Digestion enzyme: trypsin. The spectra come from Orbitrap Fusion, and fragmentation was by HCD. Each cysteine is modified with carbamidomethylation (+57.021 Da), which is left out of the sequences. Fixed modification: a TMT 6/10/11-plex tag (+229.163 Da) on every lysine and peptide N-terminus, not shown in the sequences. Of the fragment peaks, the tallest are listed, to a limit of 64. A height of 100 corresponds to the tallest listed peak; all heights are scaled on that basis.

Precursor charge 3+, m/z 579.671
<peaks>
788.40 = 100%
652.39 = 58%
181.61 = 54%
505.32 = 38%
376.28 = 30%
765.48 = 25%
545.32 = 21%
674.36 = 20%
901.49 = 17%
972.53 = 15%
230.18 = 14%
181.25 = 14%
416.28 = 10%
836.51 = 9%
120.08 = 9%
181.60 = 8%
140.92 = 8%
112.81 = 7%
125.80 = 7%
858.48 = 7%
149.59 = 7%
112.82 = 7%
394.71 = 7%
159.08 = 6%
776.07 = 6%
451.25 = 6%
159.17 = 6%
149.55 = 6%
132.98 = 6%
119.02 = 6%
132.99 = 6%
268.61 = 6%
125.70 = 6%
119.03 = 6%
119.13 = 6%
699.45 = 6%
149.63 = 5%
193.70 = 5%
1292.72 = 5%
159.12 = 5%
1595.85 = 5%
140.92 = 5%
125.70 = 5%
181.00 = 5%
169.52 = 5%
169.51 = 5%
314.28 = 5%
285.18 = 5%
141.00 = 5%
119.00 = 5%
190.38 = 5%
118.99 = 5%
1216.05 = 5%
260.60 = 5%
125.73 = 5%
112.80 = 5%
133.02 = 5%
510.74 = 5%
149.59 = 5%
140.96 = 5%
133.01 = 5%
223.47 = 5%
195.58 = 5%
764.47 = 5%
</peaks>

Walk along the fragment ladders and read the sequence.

The precursor m/z of 579.671 at charge 3+ translates to a neutral mass of 1735.991 Da.

From a start of water plus a proton (19.018), the y ions read from the C-terminal end:
y1 376.28: +357.26 = K(+229.16)
y2 505.32: +129.04 = E
y3 652.39: +147.07 = F
y4 765.48: +113.09 = L/I
y5 836.51: +71.03 = A
What remains between the final y ion and the whole peptide (MH+)? 900.49 = an unresolved gap

Start at 1.007 (a proton) and follow the b series from the N-terminus:
b2 416.28: +415.27 = a gap, perhaps S + V, after taking off the terminal +229.16
b3 545.32: +129.04 = E
b4 674.36: +129.04 = E
b5 788.40: +114.04 = N
b6 901.49: +113.09 = L/I
b7 972.53: +71.04 = A

That gives {415.27}EENLALFEK; these steps do not settle the rest. L stands for leucine or isoleucine, which have the same mass.

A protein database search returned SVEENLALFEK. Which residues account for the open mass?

415.27: [+229.1629]-SV, 415.263 by calculation
Whole peptide: calculated 1735.976 Da, measured 1735.991.

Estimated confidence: 99%
Identified fragments:
Imm-F	120.08
y1	376.28
b2	416.28
y2	505.32
b3	545.32
y3	652.39
b4	674.36
y4	765.48
b5	788.40
y5	836.51
b6	901.49
b7	972.53